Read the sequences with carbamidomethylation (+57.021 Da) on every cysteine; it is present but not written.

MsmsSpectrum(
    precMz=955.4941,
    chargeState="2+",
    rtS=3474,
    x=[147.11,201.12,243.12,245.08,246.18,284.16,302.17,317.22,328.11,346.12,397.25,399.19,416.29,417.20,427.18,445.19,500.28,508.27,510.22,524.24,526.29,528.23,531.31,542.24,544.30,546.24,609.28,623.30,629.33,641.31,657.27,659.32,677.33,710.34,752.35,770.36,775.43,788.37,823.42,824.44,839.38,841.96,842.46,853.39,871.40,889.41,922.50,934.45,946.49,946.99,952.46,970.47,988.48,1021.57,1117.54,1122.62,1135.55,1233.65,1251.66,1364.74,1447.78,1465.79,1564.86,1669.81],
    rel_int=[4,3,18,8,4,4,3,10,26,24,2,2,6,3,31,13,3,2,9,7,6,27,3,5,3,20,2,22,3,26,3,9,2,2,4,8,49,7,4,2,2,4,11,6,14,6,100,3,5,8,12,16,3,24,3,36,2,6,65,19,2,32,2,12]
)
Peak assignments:
m/z 147.11: y1 +K
m/z 246.18: y2 +V
m/z 317.22: y3 +A
m/z 416.29: y4 +V
m/z 531.31: y5 +D
m/z 775.43: y7 +PF
m/z 922.50: y8 +F
m/z 1021.57: y9 +V
m/z 1122.62: y10 +T
m/z 1251.66: y11 +E
m/z 1364.74: y12 +I
m/z 1465.79: y13 +T
m/z 1564.86: y14 +V
m/z 245.08: b2 +DE
m/z 346.12: b3 +T
m/z 445.19: b4 +V
m/z 546.24: b5 +T
m/z 659.32: b6 +I
m/z 788.37: b7 +E
m/z 889.41: b8 +T
m/z 988.48: b9 +V
m/z 1135.55: b10 +F
m/z 1233.65: y11-18
m/z 1447.78: y13-18
m/z 328.11: b3-18
m/z 427.18: b4-18
m/z 528.23: b5-18
m/z 641.31: b6-18
m/z 770.36: b7-18
m/z 871.40: b8-18
m/z 970.47: b9-18
m/z 1117.54: b10-18
m/z 417.20: a4
m/z 946.49: precursor-18^2
m/z 201.12: internal TV
m/z 284.16: internal TVT-18
m/z 302.17: internal TVT
m/z 629.33: internal PFDVAV
m/z 946.99: precursor-18^2 13C
Proposed peptide: DETVTIETVFPFDVAVK 0.99
PTMs: none; Monoisotopic mass: 1908.9721 Da; Cleavages seen: 14 of 16; Measured neutral mass: 1908.974 Da; Residues the ladder does not order: D1-E2, P11-F12

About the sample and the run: Conditions of this sample: run type: standard. Fragmentation was carried out by HCD. Origin: chemical peptide synthesis.